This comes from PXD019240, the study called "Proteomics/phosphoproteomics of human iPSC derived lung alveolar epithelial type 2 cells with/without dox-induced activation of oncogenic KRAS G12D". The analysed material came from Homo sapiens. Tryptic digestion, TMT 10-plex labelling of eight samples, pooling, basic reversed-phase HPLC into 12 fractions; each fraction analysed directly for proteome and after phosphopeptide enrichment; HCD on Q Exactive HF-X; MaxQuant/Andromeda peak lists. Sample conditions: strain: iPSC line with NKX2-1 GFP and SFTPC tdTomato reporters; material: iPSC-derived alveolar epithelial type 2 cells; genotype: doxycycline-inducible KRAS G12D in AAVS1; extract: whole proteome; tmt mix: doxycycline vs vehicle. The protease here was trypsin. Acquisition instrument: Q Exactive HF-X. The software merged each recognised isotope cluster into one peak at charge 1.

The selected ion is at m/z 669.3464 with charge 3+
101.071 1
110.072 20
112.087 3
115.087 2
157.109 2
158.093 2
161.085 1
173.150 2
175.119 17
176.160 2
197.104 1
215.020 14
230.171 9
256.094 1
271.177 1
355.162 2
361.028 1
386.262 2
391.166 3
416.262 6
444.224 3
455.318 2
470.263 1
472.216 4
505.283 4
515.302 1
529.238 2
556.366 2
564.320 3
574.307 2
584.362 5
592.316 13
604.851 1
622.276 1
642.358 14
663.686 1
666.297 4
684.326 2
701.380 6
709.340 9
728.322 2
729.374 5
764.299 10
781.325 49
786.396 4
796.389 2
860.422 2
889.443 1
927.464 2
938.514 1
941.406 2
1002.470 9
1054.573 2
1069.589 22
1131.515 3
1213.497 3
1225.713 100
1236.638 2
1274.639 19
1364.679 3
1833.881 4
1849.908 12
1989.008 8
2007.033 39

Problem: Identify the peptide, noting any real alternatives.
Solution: RGEEGHDPK(tmt)EPEQLR
Conf.: 99%
Also possible: none close

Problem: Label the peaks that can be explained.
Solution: y8 at 1225.71, b7 at 781.33, immonium H at 110.07, y1 at 175.12, y5 at 642.36, b7-NH3 at 764.30, tag ion at 230.17, y3 at 416.26, internal PK(tmt)E at 584.36, b4 at 472.22, b6 at 666.30, immonium R-NH3 at 112.09, b10 at 1364.68, b7^2 at 391.17, a4 at 444.22, y1-NH3 at 158.09, internal PEQ at 355.16, internal PK(tmt) at 455.32, y1-H2O at 157.11, b5 at 529.24, b2-NH3 at 197.10, internal PK(tmt)EPEQ at 938.51, immonium Q at 101.07, y8-NH3^2 at 604.85, y2-NH3 at 271.18

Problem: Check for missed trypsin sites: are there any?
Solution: The count is 2, after R1 and K9.

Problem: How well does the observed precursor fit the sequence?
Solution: By calculation the m/z is 669.3466, which means an error of -0.3 ppm.

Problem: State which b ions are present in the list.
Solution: b4, b5, b6, b7 and b10.